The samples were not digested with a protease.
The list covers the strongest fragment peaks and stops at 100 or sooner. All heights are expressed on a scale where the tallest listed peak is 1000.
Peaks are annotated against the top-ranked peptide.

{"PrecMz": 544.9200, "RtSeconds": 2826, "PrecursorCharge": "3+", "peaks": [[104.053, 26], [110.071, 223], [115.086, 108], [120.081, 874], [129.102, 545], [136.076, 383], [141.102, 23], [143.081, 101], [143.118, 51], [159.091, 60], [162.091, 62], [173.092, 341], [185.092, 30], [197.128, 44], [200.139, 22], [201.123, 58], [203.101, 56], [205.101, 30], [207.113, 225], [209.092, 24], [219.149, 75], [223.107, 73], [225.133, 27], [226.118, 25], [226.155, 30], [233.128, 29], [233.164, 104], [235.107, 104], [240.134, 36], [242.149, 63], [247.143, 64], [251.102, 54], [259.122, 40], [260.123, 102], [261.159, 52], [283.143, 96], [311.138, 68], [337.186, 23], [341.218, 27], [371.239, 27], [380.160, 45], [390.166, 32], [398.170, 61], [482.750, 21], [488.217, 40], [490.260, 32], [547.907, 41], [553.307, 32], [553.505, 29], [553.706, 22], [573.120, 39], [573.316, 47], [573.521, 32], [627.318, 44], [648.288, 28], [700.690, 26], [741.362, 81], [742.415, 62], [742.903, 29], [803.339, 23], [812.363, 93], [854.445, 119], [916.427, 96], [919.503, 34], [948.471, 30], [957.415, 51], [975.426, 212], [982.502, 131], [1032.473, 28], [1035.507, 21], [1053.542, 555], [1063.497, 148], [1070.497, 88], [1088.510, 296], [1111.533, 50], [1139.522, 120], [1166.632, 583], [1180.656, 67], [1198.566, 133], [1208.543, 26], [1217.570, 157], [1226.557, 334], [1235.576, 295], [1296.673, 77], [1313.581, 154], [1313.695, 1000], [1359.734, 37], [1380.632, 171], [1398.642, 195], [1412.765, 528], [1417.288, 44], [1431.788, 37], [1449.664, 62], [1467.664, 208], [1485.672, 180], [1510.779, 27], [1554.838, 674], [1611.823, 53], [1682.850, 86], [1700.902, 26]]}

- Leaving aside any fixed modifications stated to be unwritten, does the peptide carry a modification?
  Negative.

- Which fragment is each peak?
  y2 = 173.092, y3 = 260.123, y8 = 812.363, y9 = 975.426, y9^2 = 488.217, y10 = 1088.510, y11 = 1235.576, y12 = 1398.642, y13 = 1485.672, b2 = 235.107, b3 = 398.170, y9-H2O = 957.415, y10-H2O = 1070.497, y11-H2O = 1217.570, y12-H2O = 1380.632, y13-H2O = 1467.664, b3-H2O = 380.160, a2 = 207.113, immonium H = 110.071, immonium F = 120.081, immonium Y = 136.076

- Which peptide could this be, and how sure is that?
  - FSYFLYSRDGHSPG (secure)

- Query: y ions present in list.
  y2, y3, y8, y9, y10, y11, y12 and y13.

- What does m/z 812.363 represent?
  The ion y8 accounts for m/z 812.363: the last 8 residues (SRDGHSPG), charge 1+.